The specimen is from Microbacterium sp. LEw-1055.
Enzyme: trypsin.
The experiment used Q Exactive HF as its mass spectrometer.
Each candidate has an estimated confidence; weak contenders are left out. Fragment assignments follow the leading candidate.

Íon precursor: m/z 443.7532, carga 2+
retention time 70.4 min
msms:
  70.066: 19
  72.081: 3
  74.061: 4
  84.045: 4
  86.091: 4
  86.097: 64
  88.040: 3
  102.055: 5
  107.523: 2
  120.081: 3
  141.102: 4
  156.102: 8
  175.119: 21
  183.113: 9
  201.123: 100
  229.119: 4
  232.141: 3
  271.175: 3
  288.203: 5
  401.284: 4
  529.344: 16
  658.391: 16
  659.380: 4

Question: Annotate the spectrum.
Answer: 175.119 (y1 +R); 288.203 (y2 +L); 401.284 (y3 +L); 529.344 (y5 +GA); 658.391 (y6 +E); 229.119 (b2 +DL); 271.175 (y2-NH3); 88.040 (a1); 201.123 (a2); 84.045 (E-H2O immonium); 86.097 (L/I immonium); 102.055 (E immonium)

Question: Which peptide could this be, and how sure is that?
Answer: DLEGALLR
Match probability: 99%
Not ruled out: none

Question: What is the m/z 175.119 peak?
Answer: The signal at m/z 175.119 corresponds to y1, namely the last residue (R), charge 1+.